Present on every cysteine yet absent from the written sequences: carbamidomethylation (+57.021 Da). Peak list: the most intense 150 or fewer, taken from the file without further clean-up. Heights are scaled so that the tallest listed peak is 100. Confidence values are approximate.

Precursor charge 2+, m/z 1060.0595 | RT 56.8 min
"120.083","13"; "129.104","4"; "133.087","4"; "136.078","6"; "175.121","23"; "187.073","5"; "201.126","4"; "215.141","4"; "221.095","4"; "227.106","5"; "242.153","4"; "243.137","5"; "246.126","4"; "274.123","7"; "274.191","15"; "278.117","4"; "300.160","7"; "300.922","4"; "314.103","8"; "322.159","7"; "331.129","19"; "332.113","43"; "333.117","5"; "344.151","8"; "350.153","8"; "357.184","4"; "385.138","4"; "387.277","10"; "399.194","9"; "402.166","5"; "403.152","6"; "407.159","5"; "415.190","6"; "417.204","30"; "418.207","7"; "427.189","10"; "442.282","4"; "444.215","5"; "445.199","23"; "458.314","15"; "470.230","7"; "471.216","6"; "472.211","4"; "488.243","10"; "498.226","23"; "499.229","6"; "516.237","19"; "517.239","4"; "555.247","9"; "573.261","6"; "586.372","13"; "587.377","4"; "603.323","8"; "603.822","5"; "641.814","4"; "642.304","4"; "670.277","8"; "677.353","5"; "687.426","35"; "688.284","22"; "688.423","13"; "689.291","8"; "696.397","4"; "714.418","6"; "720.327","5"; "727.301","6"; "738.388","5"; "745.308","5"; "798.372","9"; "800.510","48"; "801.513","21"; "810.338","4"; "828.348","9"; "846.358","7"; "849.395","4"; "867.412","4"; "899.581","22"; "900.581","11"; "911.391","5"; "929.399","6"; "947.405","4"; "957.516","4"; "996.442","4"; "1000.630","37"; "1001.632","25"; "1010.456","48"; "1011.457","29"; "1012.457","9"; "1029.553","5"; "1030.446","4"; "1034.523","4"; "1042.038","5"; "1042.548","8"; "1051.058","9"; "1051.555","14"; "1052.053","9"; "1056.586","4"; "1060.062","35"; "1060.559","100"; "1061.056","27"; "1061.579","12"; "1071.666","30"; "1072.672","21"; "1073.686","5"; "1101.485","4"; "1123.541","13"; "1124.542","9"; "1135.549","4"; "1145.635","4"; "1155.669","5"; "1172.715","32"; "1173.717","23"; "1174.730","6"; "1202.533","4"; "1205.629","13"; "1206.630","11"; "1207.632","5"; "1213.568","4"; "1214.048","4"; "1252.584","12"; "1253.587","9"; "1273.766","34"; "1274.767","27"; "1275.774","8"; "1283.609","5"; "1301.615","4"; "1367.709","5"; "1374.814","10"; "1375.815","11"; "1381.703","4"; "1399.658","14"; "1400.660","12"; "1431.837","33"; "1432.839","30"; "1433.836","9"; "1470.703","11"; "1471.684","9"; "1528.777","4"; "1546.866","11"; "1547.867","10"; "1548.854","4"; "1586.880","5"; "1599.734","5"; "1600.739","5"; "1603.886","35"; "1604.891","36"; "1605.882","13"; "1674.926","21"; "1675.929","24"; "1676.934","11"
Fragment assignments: 175.12: y1 +R | 274.19: y2 +V | 387.28: y3 +I | 458.31: y4 +A | 586.37: y5 +Q | 687.43: y6 +T | 800.51: y7 +L | 899.58: y8 +V | 1000.63: y9 +T | 1071.67: y10 +A | 1172.72: y11 +T | 1273.77: y12 +T | 1374.81: y13 +T | 1431.84: y14 +G | 1546.87: y15 +D | 1603.89: y16 +G | 1674.93: y17 +A | 332.11: b3 +TN(+0.98)D | 445.20: b4 +I | 516.24: b5 +A | 573.26: b6 +G | 688.28: b7 +D | 745.31: b8 +G | 846.36: b9 +T | 947.41: b10 +T | 314.10: b3-H2O | 427.19: b4-H2O | 498.23: b5-H2O | 555.25: b6-H2O | 670.28: b7-H2O | 727.30: b8-H2O | 828.35: b9-H2O | 929.40: b10-H2O | 1030.45: b11-H2O | 1101.49: b12-H2O | 1202.53: b13-H2O | 1301.62: b14-H2O | 417.20: a4 | 488.24: a5 | 1051.06: p-H2O++ | 1051.56: p-NH3++ | 1060.06: p++ | 201.13: int. TV | 215.14: int. LT | 242.15: int. IAG | 300.16: int. DIA | 331.13: int. GDGT | 344.15: int. N(+0.98)DI | 357.18: int. DIAG | 415.19: int. N(+0.98)DIA | 333.12: b3 isotope | 418.21: a4 isotope | 499.23: b5-H2O isotope | 517.24: b5 isotope | 587.38: y5 isotope | 688.42: y6 isotope | 689.29: b7 isotope | 801.51: y7 isotope | 900.58: y8 isotope | 1001.63: y9 isotope | 1052.05: p-NH3++ isotope | 1072.67: y10 isotope | 1173.72: y11 isotope | 1174.73: y11 2nd isotope | 1274.77: y12 isotope | 1275.77: y12 2nd isotope | 1375.82: y13 isotope | 1432.84: y14 isotope | 1433.84: y14 2nd isotope | 1547.87: y15 isotope | 1604.89: y16 isotope | 1605.88: y16 2nd isotope | 1675.93: y17 isotope | 1676.93: y17 2nd isotope
Likeliest peptide: TN(+0.98)DIAGDGTTTATVLTQAIVR, probability 95%
Modified residues: deamidation on N2; Chemical formula: C88H151N25O35; Bonds covered: 18 of 20; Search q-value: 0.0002; Precursor neutral mass: 2118.104 Da; Stretches of unproven order: T1-D3

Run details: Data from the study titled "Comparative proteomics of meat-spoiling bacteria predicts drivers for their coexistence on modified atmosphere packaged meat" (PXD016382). Conditions of this sample: material: bacterial cells; medium: meat simulation medium; time: exponential growth phase. The protease used was trypsin. MS instrument: Q Exactive HF-X | fragmentation: HCD.